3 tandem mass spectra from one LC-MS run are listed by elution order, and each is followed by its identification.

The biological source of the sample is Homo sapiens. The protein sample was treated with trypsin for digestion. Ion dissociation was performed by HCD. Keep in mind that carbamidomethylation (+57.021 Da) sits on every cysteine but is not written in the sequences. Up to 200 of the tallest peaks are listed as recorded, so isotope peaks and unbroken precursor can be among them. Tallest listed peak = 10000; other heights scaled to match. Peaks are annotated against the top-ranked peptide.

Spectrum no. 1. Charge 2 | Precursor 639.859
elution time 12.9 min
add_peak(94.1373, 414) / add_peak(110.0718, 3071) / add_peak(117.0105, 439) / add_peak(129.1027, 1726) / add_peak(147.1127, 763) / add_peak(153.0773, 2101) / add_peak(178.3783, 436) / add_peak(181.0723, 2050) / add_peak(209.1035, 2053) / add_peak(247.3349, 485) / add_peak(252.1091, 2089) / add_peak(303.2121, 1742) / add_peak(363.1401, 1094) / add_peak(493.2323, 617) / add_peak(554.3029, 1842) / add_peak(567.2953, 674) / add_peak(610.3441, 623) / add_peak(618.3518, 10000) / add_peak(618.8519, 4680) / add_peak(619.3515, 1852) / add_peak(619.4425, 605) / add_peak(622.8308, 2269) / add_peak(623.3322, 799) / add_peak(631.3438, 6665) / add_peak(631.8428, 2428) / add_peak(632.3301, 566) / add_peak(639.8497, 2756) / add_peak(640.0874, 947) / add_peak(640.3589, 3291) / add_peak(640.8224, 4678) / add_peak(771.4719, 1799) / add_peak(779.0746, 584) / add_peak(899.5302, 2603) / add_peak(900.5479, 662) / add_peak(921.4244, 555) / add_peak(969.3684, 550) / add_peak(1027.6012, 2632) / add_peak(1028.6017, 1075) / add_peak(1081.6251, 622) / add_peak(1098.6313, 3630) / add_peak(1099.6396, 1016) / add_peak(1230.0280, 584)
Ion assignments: {"147.11": "y1", "303.21": "y2", "771.47": "y6", "899.53": "y7", "1027.60": "y8", "1098.63": "y9", "181.07": "b1", "252.11": "b2", "129.10": "y1-18", "1081.63": "y9-17", "363.14": "b3-17", "153.08": "a1", "631.34": "precursor-17^2", "639.85": "precursor^2", "110.07": "Imm-H", "631.84": "precursor-17^2 13C", "1028.60": "y8 13C", "1099.64": "y9 13C"}
Candidate: (+43.01)-HAQQQQVIRK
Match confidence: 99%
Lower-ranked matches: none
Mods: carbamylation on the N-terminus; Matched intensity: 50%; Bond coverage: 6 of 9

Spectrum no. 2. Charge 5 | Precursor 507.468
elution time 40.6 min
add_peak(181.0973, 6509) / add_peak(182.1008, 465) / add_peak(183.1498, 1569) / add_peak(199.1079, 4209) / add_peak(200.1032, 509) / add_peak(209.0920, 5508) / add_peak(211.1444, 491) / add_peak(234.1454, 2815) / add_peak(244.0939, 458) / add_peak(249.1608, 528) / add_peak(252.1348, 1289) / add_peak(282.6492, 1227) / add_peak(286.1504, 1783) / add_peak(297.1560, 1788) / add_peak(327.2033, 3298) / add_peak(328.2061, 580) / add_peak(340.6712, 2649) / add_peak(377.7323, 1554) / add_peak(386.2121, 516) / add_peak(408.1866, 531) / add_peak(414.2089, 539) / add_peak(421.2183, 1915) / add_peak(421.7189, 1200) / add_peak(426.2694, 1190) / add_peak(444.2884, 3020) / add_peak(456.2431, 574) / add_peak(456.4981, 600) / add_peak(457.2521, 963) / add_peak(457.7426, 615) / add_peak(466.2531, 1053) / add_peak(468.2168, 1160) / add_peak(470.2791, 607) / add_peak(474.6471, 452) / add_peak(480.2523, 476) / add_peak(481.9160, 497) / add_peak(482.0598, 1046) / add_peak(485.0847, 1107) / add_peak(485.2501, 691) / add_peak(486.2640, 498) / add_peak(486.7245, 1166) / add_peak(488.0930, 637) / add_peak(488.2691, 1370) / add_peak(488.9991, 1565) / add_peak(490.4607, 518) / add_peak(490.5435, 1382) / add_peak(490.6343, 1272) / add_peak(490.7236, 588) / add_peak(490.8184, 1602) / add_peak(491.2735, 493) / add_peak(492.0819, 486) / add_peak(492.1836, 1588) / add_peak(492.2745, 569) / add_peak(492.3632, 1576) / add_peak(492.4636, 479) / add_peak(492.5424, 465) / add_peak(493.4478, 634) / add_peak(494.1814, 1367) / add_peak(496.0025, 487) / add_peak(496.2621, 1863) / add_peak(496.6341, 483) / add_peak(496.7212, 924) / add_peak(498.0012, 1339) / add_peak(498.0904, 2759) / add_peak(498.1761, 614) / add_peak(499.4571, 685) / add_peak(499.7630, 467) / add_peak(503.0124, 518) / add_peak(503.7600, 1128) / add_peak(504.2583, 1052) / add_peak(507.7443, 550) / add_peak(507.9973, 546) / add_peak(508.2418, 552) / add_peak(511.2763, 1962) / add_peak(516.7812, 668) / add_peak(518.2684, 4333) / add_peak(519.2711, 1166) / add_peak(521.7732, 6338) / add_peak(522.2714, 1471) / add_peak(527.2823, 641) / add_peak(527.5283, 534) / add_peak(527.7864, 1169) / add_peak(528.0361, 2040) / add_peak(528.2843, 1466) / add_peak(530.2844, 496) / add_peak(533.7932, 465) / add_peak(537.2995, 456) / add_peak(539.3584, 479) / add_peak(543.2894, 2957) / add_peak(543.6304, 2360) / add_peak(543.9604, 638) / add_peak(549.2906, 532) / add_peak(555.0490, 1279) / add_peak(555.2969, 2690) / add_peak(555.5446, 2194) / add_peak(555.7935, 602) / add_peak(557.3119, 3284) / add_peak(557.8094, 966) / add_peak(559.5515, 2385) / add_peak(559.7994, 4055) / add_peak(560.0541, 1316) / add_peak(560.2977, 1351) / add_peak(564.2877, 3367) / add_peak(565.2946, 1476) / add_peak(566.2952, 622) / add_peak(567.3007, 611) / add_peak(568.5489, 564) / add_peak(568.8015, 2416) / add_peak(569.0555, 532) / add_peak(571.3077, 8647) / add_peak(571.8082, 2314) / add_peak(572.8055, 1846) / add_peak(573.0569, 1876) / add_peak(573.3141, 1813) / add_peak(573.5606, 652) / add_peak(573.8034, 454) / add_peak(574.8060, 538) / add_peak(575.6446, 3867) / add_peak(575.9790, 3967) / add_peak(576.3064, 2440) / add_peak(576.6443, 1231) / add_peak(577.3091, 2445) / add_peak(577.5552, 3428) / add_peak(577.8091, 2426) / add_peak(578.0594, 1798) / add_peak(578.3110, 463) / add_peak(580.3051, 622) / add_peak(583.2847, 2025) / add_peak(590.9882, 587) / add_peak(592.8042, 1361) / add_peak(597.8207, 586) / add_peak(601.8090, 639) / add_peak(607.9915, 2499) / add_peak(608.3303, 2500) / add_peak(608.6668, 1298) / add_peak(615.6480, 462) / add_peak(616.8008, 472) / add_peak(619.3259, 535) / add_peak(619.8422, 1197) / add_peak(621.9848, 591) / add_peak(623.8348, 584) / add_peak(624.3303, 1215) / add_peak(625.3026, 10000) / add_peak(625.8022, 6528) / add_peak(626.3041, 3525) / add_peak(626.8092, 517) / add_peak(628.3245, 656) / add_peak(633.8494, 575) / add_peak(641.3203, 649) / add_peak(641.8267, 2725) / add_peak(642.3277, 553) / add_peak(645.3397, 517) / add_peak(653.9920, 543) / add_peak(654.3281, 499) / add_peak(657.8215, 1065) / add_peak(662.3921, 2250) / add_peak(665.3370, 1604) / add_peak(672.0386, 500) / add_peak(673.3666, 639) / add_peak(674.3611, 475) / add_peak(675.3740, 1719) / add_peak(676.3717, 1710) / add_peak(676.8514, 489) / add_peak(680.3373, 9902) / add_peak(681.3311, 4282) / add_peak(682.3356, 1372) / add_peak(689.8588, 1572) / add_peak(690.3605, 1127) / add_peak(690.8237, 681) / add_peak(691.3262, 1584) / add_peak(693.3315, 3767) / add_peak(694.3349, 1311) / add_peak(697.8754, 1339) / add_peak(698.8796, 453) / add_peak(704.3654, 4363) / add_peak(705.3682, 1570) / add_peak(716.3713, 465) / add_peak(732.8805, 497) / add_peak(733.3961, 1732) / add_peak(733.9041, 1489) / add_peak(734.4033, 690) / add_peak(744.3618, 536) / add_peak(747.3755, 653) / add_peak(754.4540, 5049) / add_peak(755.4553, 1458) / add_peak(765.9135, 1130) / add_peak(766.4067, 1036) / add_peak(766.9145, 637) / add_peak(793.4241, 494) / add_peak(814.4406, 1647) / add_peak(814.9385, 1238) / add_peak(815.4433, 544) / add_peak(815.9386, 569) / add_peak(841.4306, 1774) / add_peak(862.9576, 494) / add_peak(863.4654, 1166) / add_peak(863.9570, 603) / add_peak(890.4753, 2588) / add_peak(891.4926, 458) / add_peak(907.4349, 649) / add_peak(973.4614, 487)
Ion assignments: {"234.15": "y2", "444.29": "y4", "573.31": "y5", "704.37": "y6", "841.43": "y7", "421.22": "y7^2", "574.81": "y10^2", "765.91": "y13^2", "814.44": "y14^2", "543.29": "y14^3", "862.96": "y15^2", "575.64": "y15^3", "607.99": "y16^3", "628.32": "b11^2", "653.99": "b17^3", "426.27": "y4-18", "209.09": "b2-18", "408.19": "b4-18", "564.29": "b5-18", "282.65": "b5-18^2", "693.33": "b6-18", "619.33": "b11-18^2", "732.88": "b13-17^2", "199.11": "a2", "297.16": "internal PAQ", "414.21": "internal QRE", "485.25": "internal AQRE", "577.31": "internal PPPRE", "674.36": "internal PPPPRE", "421.72": "y7^2 13C", "565.29": "b5-18 13C", "566.30": "b5-18 13C2", "575.98": "y15^3 13C", "608.33": "y16^3 13C", "608.67": "y16^3 13C2", "654.33": "b17^3 13C", "694.33": "b6-18 13C", "705.37": "y6 13C", "814.94": "y14^2 13C", "815.44": "y14^2 13C2", "815.94": "y14^2 13C3", "863.47": "y15^2 13C"}
Candidate: EPAQREPPPPREPPLHMEPISK selected as M+1
Match confidence: 90%
Lower-ranked matches: none
Mods: none; Matched intensity: 25%; Bond coverage: 11 of 21

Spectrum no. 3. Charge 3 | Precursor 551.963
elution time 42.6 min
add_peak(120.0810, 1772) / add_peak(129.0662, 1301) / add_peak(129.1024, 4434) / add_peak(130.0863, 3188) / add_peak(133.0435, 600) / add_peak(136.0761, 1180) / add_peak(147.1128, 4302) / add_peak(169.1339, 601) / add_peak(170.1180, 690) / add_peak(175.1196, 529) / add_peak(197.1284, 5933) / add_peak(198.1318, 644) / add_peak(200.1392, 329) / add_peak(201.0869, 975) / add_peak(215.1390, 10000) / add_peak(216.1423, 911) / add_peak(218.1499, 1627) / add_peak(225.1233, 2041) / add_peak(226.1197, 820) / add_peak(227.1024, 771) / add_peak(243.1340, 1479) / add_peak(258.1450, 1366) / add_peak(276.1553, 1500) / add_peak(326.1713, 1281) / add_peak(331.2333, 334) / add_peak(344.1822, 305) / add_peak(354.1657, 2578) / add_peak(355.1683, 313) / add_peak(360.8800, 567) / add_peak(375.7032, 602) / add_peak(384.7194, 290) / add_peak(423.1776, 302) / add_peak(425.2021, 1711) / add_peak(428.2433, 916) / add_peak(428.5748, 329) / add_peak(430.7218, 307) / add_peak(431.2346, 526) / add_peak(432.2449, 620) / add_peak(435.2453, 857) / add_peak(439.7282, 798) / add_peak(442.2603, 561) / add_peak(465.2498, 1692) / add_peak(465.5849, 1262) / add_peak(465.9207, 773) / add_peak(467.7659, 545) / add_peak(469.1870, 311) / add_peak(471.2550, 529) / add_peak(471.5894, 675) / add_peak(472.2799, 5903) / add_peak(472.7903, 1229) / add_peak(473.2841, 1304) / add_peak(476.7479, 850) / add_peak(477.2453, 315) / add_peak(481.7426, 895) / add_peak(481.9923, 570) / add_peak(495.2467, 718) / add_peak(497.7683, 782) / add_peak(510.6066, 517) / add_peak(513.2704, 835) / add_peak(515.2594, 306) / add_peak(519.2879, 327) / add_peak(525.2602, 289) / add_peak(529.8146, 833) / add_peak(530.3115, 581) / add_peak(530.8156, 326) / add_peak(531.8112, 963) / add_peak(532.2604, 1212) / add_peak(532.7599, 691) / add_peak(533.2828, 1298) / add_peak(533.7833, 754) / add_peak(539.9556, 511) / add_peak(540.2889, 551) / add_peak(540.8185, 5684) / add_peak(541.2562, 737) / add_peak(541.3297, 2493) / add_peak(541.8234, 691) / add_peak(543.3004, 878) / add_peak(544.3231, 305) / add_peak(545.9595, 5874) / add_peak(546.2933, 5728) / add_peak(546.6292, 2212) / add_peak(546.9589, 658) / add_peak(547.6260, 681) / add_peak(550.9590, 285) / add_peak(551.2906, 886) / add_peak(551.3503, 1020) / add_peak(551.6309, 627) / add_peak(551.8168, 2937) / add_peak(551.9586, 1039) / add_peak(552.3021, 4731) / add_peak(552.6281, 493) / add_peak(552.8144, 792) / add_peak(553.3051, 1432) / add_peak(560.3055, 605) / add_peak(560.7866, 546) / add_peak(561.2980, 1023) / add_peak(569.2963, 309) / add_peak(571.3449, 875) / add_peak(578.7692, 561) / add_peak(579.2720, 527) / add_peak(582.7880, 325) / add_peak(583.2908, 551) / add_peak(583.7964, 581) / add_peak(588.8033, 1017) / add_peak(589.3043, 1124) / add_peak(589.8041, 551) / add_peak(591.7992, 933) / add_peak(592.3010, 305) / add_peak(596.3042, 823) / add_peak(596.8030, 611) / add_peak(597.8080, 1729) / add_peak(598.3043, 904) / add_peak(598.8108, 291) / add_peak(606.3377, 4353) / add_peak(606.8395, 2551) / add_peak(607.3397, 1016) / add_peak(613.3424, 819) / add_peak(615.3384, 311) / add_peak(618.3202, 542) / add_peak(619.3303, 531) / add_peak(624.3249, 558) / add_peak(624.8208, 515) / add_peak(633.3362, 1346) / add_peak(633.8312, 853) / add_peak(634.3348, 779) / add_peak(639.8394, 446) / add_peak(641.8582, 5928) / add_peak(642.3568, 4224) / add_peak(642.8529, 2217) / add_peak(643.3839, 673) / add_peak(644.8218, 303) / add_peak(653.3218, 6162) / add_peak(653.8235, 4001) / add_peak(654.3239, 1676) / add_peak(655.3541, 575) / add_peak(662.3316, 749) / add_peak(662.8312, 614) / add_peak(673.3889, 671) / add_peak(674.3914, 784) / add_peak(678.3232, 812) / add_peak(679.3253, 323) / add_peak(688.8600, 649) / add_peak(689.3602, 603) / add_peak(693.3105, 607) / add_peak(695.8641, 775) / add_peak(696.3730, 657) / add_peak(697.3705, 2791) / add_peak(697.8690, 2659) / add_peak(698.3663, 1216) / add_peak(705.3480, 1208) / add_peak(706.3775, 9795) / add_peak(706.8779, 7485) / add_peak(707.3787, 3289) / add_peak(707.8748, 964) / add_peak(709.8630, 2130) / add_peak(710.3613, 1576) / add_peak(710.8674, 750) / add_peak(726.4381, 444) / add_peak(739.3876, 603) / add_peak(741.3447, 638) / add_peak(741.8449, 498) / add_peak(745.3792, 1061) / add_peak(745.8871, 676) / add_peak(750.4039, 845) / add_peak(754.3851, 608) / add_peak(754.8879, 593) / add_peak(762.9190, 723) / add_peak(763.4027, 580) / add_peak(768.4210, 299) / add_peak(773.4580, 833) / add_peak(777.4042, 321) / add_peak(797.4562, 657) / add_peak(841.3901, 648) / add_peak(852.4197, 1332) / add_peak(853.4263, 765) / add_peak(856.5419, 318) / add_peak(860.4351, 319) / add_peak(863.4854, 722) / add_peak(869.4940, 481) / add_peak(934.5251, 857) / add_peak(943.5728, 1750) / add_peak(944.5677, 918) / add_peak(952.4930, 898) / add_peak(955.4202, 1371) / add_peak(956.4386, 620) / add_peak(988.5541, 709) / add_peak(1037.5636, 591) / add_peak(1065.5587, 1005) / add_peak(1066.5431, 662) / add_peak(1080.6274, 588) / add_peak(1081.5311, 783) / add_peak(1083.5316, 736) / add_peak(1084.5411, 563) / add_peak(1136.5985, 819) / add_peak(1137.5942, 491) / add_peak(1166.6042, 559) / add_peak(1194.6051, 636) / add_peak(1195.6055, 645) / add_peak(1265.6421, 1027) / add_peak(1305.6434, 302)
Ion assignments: {"147.11": "y1", "218.15": "y2", "331.23": "y3", "856.54": "y8", "943.57": "y9", "1080.63": "y10", "540.82": "y10^2", "606.34": "y11^2", "641.86": "y12^2", "428.24": "y12^3", "706.38": "y13^2", "471.26": "y13^3", "762.92": "y14^2", "243.13": "b2", "662.33": "b12^2", "754.39": "b14^2", "129.10": "y1-18", "130.09": "y1-17", "200.14": "y2-18", "531.81": "y10-18^2", "697.37": "y13-18^2", "225.12": "b2-18", "354.17": "b3-18", "425.20": "b4-18", "525.26": "b9-18^2", "560.79": "b10-18^2", "596.30": "b11-18^2", "1305.64": "b12-18", "653.32": "b12-18^2", "709.86": "b13-18^2", "745.38": "b14-18^2", "215.14": "a2", "344.18": "a3", "545.96": "precursor-18^3", "201.09": "internal EA", "469.19": "internal EAMH", "216.14": "a2 13C", "355.17": "b3-18 13C", "428.57": "y12^3 13C", "471.59": "y13^3 13C", "546.29": "precursor-18^3 13C", "546.63": "precursor-18^3 13C2", "546.96": "precursor-18^3 13C3", "596.80": "b11-18^2 13C", "606.84": "y11^2 13C", "607.34": "y11^2 13C2", "642.36": "y12^2 13C", "642.85": "y12^2 13C2", "653.82": "b12-18^2 13C", "654.32": "b12-18^2 13C2", "662.83": "b12^2 13C", "697.87": "y13-18^2 13C", "698.37": "y13-18^2 13C2", "706.88": "y13^2 13C", "707.38": "y13^2 13C2", "707.87": "y13^2 13C3", "710.36": "b13-18^2 13C", "710.87": "b13-18^2 13C2", "745.89": "b14-18^2 13C", "754.89": "b14^2 13C", "944.57": "y9 13C"}
Candidate: EIEAMHSLRAANLAK
Match confidence: 99%
Lower-ranked matches: none
Mods: none; Matched intensity: 53%; Bond coverage: 10 of 14